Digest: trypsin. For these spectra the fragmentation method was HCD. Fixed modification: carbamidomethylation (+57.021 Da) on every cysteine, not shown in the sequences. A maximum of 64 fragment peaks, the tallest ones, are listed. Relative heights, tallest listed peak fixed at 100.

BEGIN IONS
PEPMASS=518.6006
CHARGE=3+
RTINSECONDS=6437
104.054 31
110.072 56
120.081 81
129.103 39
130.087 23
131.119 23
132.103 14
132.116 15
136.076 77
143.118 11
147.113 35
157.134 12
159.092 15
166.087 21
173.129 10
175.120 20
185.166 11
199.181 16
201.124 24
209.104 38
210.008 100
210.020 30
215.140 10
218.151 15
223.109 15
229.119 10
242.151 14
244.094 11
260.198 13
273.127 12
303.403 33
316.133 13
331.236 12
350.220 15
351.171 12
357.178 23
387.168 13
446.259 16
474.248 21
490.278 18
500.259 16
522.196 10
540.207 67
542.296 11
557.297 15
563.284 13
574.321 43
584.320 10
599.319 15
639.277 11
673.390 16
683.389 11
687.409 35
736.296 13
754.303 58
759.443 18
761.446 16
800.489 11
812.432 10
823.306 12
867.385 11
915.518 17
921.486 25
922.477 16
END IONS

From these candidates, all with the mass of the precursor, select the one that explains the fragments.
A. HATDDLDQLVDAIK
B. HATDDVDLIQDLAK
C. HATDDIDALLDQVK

Result: B, HATDDVDLIQDLAK.

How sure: almost certain
Marked peaks: 110.072 immonium H, 129.103 y1-H2O, 130.087 y1-NH3, 147.113 y1, 201.124 y2-NH3, 209.104 b2, 218.151 y2, 331.236 y3, 357.178 internal IQD, 446.259 y4, 522.196 b5-H2O, 540.207 b5, 557.297 y5-NH3, 574.321 y5, 639.277 b6, 687.409 y6, 736.296 b7-H2O, 754.303 b7, 800.489 y7, 867.385 b8, 915.518 y8